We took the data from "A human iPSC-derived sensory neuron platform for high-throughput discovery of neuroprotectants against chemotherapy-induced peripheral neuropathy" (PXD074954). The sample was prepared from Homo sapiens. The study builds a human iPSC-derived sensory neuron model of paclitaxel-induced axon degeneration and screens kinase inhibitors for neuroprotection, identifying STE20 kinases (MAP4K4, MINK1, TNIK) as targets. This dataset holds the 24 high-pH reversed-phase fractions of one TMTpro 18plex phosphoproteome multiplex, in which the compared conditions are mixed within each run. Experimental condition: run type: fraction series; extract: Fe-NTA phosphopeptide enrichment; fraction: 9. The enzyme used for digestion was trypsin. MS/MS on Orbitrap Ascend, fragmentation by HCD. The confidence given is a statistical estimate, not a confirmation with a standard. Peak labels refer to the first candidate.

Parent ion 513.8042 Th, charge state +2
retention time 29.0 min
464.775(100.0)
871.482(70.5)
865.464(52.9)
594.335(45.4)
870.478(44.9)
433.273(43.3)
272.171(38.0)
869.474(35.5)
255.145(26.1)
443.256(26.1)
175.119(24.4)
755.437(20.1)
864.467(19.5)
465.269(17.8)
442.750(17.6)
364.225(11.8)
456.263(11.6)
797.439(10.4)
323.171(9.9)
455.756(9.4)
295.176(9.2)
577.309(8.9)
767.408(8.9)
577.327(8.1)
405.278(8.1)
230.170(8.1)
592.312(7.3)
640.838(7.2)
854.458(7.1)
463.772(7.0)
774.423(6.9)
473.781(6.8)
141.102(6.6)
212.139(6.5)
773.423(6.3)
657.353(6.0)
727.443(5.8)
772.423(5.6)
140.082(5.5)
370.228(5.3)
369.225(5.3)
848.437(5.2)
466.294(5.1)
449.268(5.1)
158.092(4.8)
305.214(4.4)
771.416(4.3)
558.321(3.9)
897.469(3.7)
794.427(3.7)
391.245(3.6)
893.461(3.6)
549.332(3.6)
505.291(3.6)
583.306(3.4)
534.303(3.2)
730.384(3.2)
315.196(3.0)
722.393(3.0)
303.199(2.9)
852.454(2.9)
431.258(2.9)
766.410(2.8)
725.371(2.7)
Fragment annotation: 175.12 y1; 272.17 y2; 594.34 y6; 433.27 b1; 755.44 b5; 158.09 y1-17; 255.15 y2-17; 577.31 y6-17; 405.28 a1; 727.44 a5; 505.29 precursor-17(2+); 323.17 int. PGS[-18.0106]V; 305.21 whole tag
Top candidate: [+304.2071]-QPGS[-18.0106]VPR
Match probability: 45%
Next best: [+304.2071]-AGPPQPR, 35%
More than one sequence is compatible with the scan.
Neutral mass: 1025.594 Da